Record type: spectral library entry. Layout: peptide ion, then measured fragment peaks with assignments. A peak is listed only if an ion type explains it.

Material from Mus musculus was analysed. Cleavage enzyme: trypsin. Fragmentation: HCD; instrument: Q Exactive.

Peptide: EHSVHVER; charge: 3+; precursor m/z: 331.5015
72.081, 29 imm V;
84.045, 17 imm E-H2O;
102.055, 11 a1;
110.071, 100 imm H;
112.087, 6 imm R-NH3;
158.092, 3 y1-NH3;
159.112, 24 internal SV-CO;
175.118, 31 y1;
187.107, 4 internal SV;
201.123, 2 internal VE-CO;
209.139, 5 internal VH-CO;
225.097, 5 internal HS;
229.118, 4 internal VE;
237.134, 5 internal VH;
249.098, 24 b2-H2O;
267.108, 8 b2;
270.647, 54 y4 2+;
286.151, 3 y2-H2O;
286.632, 6 b5-H2O 2+;
288.487, 20 y7 3+;
304.161, 29 y2;
306.156, 3 internal HSV-H2O;
320.182, 6 y5 2+;
324.166, 6 internal HSV;
325.498, 25 precursor-H2O 3+;
336.130, 13 b3-H2O;
363.697, 12 y6 2+;
403.229, 54 y3;
435.199, 4 b4-H2O;
540.288, 21 y4;
572.256, 3 b5-H2O;
726.388, 4 y6
Probability correct: 99%

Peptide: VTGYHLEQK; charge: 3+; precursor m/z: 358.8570
84.045, 27 imm E-H2O;
84.081, 72 imm K-NH3;
86.097, 100 imm L/I;
101.071, 8 imm Q;
102.055, 14 imm E;
110.071, 46 imm H;
129.102, 75 y1-H2O;
130.086, 29 y1-NH3;
136.075, 55 imm Y;
147.112, 33 y1;
173.128, 17 a2;
240.134, 11 b3-H2O;
257.161, 9 y2-H2O;
258.145, 21 b3;
275.171, 9 y2;
327.683, 20 y5 2+;
386.203, 8 y3-H2O;
409.212, 8 y6 2+;
437.726, 8 y7 2+;
459.198, 11 internal TGYH;
488.247, 7 y8 2+;
517.297, 8 y4;
654.356, 19 y5
Probability correct: 99%

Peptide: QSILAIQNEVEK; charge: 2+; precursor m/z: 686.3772
101.071, 45 a1;
129.102, 100 y1-H2O;
130.086, 23 y1-NH3;
147.113, 49 y1;
188.103, 45 a2;
198.087, 79 b2-H2O;
199.071, 25 b2-NH3;
216.097, 47 b2;
258.143, 31 y2-H2O;
276.154, 20 y2;
311.171, 93 b3-H2O;
329.182, 44 b3;
425.238, 29 b4-NH3;
495.291, 28 b5-H2O;
496.270, 23 b5-NH3;
618.307, 29 y5;
728.361, 21 y6-H2O;
729.337, 20 y6-NH3;
746.362, 55 y6;
859.448, 65 y7;
930.485, 79 y8;
1043.569, 71 y9
Probability correct: 99%